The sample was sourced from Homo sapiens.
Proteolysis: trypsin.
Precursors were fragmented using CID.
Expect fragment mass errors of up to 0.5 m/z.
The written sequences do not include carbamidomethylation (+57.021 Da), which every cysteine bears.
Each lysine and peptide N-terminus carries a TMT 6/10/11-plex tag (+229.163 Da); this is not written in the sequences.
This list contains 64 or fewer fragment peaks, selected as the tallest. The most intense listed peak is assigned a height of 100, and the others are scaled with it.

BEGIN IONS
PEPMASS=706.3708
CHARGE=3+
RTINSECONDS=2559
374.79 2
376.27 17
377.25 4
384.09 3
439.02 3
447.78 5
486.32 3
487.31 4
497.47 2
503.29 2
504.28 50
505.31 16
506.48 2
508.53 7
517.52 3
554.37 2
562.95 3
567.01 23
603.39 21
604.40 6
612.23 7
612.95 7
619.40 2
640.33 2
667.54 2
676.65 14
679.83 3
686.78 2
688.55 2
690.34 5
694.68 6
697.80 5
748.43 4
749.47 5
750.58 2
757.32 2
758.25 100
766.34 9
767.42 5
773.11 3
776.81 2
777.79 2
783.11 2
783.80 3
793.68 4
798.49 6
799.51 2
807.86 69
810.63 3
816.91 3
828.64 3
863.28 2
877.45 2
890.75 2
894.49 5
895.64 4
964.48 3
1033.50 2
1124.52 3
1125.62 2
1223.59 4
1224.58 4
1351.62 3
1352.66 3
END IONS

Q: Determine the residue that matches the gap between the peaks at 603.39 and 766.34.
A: Difference 162.95, in line with tyrosine (Y) (residue mass 163.06).

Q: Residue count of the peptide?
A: 13 residues in total.

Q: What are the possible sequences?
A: EFLEDTCVQYVQK (confidence 99%)

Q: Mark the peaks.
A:
y1	376.27
y1 isotope	377.25
y5^2+	447.78
y2-H2O	486.32
y2-NH3	487.31
y6^2+	497.47
y2	504.28
y2 isotope	505.31
y3	603.39
y3 isotope	604.40
b8^2+	612.23
b3	619.40
b9^2+ or y9-H2O^2+	676.65
b10^2+	758.25
y4	766.34
y4 isotope	767.42
b11^2+	807.86
y5	894.49
b6	964.48
b7	1124.52
b7 isotope	1125.62
b8	1223.59
b9	1351.62
y9-NH3	1352.66

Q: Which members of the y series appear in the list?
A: y1, y2, y3, y4, y5 and y6.

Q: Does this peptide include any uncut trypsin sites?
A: Missed sites: 0.

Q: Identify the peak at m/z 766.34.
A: It is y4 at m/z 766.34: the last 4 residues (YVQK), charge 1+.